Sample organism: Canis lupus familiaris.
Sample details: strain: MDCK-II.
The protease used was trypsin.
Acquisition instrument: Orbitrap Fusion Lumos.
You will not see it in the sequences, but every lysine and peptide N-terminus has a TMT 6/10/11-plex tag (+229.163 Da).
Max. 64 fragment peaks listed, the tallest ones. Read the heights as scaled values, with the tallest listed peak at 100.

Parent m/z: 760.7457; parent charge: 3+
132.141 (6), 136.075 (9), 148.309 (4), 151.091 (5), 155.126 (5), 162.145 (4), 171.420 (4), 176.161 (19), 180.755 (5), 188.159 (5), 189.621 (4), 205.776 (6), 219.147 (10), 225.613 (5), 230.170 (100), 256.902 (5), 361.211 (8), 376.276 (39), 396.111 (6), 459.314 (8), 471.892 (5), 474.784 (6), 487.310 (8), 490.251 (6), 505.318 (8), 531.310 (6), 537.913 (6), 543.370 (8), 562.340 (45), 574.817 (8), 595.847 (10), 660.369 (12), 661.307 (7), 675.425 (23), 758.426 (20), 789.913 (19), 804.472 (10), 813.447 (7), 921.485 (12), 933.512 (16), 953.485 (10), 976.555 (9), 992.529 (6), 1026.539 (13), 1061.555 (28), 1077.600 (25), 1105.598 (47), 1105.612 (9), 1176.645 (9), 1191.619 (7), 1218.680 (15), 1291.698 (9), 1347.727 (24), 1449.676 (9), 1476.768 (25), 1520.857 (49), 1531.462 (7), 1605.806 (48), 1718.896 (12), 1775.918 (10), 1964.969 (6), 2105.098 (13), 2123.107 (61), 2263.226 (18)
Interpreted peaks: 230.170 = intact tag | 361.211 = b1 | 376.276 = y1 | 487.310 = y2-H2O | 490.251 = b2 | 505.318 = y2 | 562.340 = y3 | 675.425 = y4 | 804.472 = y5 | 933.512 = y6 | 976.555 = b4 | 1077.600 = a5 | 1105.598 = b5 | 1218.680 = b6 | 1347.727 = b7 | 1476.768 = b8 | 1605.806 = b9 | 1718.896 = b10 | 1775.918 = b11
Hits:
1. MEKEEIEEELGEK	confident
Chemical formula: C90[13C]12H169N18[15N]3O34S | Error: -1.0 ppm | Source protein: Cingulin (CGN, A7YH32) | Organism: Canis lupus | Measured neutral mass: 2279.215 Da | Stretches of unproven order: K3-E4